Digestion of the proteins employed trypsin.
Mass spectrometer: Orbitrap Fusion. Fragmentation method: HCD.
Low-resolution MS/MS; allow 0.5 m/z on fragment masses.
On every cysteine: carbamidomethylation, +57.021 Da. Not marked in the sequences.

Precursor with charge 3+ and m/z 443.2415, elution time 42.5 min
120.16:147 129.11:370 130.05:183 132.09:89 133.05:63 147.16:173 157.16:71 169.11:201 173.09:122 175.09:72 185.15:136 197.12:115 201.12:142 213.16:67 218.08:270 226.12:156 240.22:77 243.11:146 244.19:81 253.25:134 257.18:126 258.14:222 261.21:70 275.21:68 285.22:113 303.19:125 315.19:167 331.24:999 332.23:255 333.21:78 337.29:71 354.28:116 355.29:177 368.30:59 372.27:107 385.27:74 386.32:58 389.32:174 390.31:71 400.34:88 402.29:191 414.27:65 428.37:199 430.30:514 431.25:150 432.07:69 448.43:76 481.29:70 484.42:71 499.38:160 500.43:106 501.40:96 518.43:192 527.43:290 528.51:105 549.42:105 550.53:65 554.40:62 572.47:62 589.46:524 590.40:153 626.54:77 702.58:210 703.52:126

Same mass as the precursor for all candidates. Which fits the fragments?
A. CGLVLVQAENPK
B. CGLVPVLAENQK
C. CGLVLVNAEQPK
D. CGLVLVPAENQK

B - CGLVPVLAENQK. Match counts for b and y ions: 6 for A, 12 for B, 9 for C and 9 for D.

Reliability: 99%
Assignments:
129.11 y1-H2O
147.16 y1
218.08 b2
275.21 y2
303.19 a3
331.24 b3
372.27 y3-NH3
389.32 y3
430.30 b4
431.25 b4 M+1
499.38 y9++ or a5
518.43 y4
527.43 b5 or b10++
589.46 y5
590.40 y5 M+1
626.54 b6
702.58 y6
703.52 y6 M+1